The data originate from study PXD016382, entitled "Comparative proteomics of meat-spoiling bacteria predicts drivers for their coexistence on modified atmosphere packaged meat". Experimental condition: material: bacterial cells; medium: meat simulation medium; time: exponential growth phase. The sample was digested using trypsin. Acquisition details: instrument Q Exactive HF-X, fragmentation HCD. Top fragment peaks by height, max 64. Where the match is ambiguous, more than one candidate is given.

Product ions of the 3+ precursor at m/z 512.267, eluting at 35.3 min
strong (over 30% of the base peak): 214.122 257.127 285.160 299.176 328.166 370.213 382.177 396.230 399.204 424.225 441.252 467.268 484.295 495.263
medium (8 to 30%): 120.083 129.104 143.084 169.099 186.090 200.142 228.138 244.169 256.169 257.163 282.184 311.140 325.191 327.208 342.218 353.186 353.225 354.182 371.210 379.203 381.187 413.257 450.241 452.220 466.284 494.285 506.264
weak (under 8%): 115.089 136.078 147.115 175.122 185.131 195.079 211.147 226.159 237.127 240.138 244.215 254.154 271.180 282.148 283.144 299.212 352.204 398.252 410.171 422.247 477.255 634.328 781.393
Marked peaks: imm F = 120.083 | y1 = 147.115 | b2-H2O = 240.138 | y2 = 244.169 | b3-H2O = 396.230 | precursor-H2O(3+) = 506.264 | y5 = 634.328 | y6 = 781.393
Best hit: EKREPNFDQFPK
Estimated confidence: 90%
Close rivals: none
Modifications: none; Calculated mass: 1533.7576 Da; Intensity explained: 8%; Cleavages seen: 4 of 11; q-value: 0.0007; Source protein: 1,4-dihydroxy-2-naphthoyl-CoA synthase (menB, A0A1D2LP08); Location: 260-271; Taxon: Brochothrix thermosphacta; Measured neutral mass: 1533.779 Da